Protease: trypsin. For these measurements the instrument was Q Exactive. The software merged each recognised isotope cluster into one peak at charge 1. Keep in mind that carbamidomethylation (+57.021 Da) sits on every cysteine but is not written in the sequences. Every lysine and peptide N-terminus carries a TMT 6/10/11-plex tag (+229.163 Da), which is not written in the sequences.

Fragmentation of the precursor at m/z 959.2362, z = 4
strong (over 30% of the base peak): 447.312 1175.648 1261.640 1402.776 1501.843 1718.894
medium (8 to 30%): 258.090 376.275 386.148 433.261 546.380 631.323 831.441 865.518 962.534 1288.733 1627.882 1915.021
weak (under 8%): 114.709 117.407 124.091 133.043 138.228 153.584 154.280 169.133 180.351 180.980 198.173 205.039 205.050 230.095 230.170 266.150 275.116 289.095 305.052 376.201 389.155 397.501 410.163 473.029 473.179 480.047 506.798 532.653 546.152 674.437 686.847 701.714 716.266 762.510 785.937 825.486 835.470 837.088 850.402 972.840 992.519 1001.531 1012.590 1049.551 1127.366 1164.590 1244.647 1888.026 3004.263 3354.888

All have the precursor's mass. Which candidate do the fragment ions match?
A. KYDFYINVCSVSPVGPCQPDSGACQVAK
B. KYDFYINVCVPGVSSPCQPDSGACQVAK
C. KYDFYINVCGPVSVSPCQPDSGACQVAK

KYDFYINVCGPVSVSPCQPDSGACQVAK (C). For the b and y ions, the match counts are 18 for A, 19 for B and 21 for C.

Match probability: 0.99
Identified fragments: 133.043 (C(cam) immonium), 230.095 (internal PC-CO), 230.170 (tag ion), 258.090 (internal PC), 289.095 (internal CQ), 376.275 (y1), 386.148 (internal PCQ), 433.261 (b3²⁺), 447.312 (y2), 473.179 (internal SPCQ), 506.798 (b4²⁺), 546.380 (y3), 631.323 (y10²⁺), 674.437 (y4), 831.441 (b9²⁺), 865.518 (b3), 962.534 (y7), 992.519 (b13-H2O²⁺), 1001.531 (b13²⁺), 1012.590 (b4), 1049.551 (y8), 1164.590 (y9), 1175.648 (b5), 1261.640 (y10), 1288.733 (b6), 1402.776 (b7), 1501.843 (b8), 1718.894 (b10), 1915.021 (b12)